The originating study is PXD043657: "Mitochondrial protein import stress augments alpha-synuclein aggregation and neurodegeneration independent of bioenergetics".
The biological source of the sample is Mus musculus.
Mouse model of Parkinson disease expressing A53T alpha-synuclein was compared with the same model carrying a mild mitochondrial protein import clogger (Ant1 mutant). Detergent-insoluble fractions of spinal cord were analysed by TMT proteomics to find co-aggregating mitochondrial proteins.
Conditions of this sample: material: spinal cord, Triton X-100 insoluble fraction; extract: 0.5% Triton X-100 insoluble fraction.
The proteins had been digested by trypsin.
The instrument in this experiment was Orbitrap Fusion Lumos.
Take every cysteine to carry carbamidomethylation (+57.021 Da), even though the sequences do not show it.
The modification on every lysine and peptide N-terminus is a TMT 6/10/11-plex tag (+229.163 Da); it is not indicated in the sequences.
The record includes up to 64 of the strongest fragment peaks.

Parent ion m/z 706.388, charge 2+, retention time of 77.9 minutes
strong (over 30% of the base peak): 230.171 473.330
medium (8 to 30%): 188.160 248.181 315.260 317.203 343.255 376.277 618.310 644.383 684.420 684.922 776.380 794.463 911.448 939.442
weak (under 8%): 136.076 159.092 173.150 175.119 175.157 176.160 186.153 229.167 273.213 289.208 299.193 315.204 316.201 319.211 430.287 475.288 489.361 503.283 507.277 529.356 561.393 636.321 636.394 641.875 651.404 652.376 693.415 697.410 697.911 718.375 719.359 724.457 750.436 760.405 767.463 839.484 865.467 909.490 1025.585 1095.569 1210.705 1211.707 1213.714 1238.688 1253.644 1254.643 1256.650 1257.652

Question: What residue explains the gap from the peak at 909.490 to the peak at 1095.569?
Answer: Subtraction gives 186.079, which matches the residue mass of tryptophan (W) (186.079).

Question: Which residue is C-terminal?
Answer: Lysine (K)

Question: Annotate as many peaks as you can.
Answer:
- 136.076: Y immonium
- 159.092: W immonium
- 230.171: tag ion
- 289.208: a1
- 317.203: b1
- 376.277: y1
- 473.330: y2
- 475.288: a2
- 503.283: b2
- 618.310: b3
- 636.394: y3
- 693.415: y4
- 719.359: b4
- 776.380: b5
- 794.463: y5
- 909.490: y6
- 911.448: a6
- 939.442: b6
- 1095.569: y7

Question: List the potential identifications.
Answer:
- SWDTGYPK (secure)

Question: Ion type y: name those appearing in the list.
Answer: y1, y2, y3, y4, y5, y6 and y7.